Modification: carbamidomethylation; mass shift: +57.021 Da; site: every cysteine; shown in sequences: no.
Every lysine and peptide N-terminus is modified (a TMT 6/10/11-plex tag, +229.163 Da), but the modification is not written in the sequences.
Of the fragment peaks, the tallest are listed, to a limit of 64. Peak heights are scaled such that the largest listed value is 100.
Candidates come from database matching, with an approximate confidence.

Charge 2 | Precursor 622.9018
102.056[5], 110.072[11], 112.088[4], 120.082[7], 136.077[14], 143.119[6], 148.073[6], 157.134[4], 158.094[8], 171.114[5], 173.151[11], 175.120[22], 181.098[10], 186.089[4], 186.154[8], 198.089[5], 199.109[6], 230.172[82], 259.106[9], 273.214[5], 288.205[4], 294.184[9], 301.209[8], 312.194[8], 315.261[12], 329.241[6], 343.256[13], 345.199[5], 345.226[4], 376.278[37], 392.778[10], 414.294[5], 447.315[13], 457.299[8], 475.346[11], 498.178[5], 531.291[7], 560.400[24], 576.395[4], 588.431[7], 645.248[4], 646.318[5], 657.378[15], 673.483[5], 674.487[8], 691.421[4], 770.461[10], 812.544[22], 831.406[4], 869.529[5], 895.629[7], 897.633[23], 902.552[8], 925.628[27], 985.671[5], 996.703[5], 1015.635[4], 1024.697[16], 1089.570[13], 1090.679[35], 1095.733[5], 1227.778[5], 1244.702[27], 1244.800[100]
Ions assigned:
376.278 y1
475.346 y2
588.431 y3
902.552 y6
343.256 b1
457.299 b2
657.378 b4
770.461 b5
869.529 b6
315.261 a1
1244.800 precursor
102.056 Imm-E
230.172 tag ion
Top hit: LNAEIVK
Chance of being right: 0.90
Alternatives: LNAELVK [0.10]
Modifications: only the fixed ones
Theoretical neutral mass: 1243.7906 Da
Precursor mass error: -1.2 ppm
Explained intensity: 40%
Bonds covered: 5 of 6
Neutral mass: 1243.789 Da
Order taken from the database: A3-E4

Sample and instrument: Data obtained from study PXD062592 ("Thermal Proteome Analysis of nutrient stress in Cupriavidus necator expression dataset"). The sample was prepared from Cupriavidus necator H16. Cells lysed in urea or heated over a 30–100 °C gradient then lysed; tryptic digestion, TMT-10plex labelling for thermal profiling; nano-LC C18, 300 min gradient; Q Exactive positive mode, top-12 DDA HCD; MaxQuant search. The sample: strain: H16; material: cells. The proteins had been digested by trypsin. The mass spectrometer used for acquisition was Q Exactive. These are deconvoluted peaks, so an ion of higher charge, the precursor included, can appear at its 1+ m/z.